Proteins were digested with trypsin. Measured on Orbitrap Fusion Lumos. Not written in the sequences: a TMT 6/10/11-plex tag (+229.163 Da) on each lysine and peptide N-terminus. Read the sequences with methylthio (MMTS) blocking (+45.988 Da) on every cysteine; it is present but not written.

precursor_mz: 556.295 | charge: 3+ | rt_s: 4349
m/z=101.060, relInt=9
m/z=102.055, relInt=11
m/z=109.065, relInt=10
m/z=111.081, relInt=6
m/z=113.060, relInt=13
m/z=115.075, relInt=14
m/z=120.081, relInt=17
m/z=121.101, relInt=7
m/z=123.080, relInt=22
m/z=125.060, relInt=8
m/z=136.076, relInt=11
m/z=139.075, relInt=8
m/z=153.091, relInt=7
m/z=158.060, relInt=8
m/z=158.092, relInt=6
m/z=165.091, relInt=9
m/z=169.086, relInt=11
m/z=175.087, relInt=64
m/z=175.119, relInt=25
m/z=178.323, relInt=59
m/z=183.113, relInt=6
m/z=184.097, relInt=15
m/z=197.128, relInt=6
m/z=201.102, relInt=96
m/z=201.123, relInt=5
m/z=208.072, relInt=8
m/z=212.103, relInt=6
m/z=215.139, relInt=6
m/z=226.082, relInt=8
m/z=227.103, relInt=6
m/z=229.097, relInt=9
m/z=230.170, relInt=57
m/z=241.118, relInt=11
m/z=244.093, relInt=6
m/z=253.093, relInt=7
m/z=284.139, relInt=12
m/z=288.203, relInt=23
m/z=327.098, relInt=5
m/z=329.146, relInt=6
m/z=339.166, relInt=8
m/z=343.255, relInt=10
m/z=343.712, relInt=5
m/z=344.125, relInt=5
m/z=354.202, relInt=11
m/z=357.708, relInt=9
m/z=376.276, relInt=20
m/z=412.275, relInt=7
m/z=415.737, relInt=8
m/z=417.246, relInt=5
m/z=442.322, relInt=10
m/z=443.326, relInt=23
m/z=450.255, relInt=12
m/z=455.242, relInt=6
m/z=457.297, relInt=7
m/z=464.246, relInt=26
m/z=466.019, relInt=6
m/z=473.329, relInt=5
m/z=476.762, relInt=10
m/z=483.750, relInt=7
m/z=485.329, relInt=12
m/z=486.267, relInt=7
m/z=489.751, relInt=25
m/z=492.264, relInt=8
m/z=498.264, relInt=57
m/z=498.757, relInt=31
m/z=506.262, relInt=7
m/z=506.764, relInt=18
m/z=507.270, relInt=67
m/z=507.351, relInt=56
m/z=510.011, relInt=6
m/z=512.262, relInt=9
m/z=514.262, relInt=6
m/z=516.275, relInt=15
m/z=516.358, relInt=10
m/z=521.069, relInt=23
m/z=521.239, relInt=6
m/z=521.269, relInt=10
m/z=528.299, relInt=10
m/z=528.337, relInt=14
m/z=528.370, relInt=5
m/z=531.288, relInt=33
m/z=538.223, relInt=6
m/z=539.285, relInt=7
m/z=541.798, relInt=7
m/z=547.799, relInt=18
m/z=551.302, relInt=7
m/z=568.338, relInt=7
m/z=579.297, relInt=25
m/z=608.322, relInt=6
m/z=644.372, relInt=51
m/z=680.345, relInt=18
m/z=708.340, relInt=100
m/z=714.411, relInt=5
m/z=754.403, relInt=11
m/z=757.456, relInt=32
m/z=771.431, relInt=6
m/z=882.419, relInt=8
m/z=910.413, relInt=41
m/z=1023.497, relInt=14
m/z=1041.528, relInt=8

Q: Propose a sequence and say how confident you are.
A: GYEEW[+15.9949]LLNEIR, probability 0.90

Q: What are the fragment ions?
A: {"102.055": "immonium E", "136.076": "immonium Y", "158.092": "y1-NH3", "175.119": "y1", "230.170": "cleaved tag", "288.203": "y2", "417.246": "y3", "450.255": "b2", "514.262": "y4-NH3", "531.288": "y4", "551.302": "a3", "579.297": "b3", "644.372": "y5", "680.345": "a4", "708.340": "b4", "757.456": "y6", "882.419": "a5", "910.413": "b5", "1023.497": "b6"}

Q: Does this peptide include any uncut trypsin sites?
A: No missed cleavages.

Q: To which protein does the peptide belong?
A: Alpha-actinin-1 (Actn1, Q7TPR4), residues 377 to 387; it is shared, with other genes numbering 2.

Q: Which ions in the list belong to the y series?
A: y1, y2, y3, y4, y5 and y6.